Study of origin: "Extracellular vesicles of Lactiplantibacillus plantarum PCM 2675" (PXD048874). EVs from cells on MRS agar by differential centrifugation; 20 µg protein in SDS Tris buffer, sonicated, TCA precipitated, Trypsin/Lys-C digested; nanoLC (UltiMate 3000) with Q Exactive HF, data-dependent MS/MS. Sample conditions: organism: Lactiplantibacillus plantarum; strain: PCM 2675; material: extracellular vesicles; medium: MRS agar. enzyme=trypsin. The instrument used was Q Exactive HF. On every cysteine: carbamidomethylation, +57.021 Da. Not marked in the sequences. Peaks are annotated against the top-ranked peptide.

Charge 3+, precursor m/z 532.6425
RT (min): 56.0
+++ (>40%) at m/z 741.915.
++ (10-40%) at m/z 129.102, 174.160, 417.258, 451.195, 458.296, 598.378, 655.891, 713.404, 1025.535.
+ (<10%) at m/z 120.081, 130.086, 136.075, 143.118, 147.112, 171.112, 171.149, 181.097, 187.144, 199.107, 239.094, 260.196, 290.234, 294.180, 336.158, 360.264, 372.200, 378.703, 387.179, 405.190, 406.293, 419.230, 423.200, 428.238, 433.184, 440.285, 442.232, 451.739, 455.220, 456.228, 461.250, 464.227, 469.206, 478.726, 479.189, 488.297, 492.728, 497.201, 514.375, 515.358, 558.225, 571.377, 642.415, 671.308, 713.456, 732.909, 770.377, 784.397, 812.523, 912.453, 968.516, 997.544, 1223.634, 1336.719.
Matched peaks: 147.112 -> y1 +K, 260.196 -> y2 +I, 458.296 -> y4 +PT, 571.377 -> y5 +L, 642.415 -> y6 +A, 713.456 -> y7 +A, 812.523 -> y8 +V, 598.378 -> y11++ +NRI, 655.891 -> y12++ +D, 713.404 -> y13++ +D, 741.915 -> y14++ +G, 171.112 -> b2 +IG, 671.308 -> b6, 336.158 -> b6++, 784.397 -> b7 +I, 442.232 -> b8++ +V, 1025.535 -> b10 +AA, 1336.719 -> b13 +LPT, 129.102 -> y1-H2O, 130.086 -> y1-NH3, 440.285 -> y4-H2O, 732.909 -> y14-H2O++, 497.201 -> b5-H2O, 143.118 -> a2, 997.544 -> a10, 181.097 -> internal PT-H2O, 199.107 -> internal PT
Suggested sequence: IGDDNRIVAALPTIK
Estimated probability: 99%
PTMs: none; Chemical formula: C70H122N20O22; Error: +0.9 ppm; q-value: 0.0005; Measured neutral mass: 1594.906 Da; Order not fixed by the main ion series: N5-R6, P12-T13